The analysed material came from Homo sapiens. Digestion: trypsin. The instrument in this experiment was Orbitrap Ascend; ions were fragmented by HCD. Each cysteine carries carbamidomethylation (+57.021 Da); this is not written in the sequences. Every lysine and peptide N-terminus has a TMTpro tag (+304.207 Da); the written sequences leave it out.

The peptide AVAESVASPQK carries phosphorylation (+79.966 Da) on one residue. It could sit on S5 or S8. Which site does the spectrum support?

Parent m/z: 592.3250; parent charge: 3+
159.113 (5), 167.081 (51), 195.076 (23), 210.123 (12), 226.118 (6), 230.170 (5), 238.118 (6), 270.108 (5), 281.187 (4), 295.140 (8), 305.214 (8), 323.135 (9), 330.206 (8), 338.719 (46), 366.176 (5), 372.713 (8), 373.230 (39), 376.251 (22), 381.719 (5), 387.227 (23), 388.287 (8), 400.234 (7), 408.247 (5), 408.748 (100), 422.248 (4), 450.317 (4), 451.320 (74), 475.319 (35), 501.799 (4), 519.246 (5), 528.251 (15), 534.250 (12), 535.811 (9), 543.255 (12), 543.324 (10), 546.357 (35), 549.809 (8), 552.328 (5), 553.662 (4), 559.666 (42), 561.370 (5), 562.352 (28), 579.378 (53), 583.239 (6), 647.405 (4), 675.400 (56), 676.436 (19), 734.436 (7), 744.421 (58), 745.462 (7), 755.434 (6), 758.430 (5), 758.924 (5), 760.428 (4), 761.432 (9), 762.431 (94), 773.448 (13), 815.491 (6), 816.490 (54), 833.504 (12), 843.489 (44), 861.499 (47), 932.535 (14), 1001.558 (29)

The residue carrying it is S8: AVAESVAS[+79.9663]PQK. The ion evidence from b5 at 762.431, b6 at 861.499 and b7 at 932.535 matches a modified S8 and not a modification on S5.

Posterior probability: 0.99
Fragment matches: y5-H3PO4^2 at 408.748, b5 at 762.431, y1 at 451.320, b5-H2O at 744.421, b4 at 675.400, y5-H3PO4 at 816.490, y2 at 579.378, b6 at 861.499, y3^2 at 338.719, b6-H2O at 843.489, p-H3PO4^3 at 559.666, y4-H3PO4^2 at 373.230, b2 at 475.319, b3 at 546.357, b8-H3PO4 at 1001.558, y2-NH3 at 562.352, b1 at 376.251, y3 at 676.436, b7 at 932.535, a6 at 833.504, y3-NH3^2 at 330.206, tag ion at 305.214, a5 at 734.436, int. PQ at 226.118, y2-H2O at 561.370, a4 at 647.405, y7-H3PO4^2 at 501.799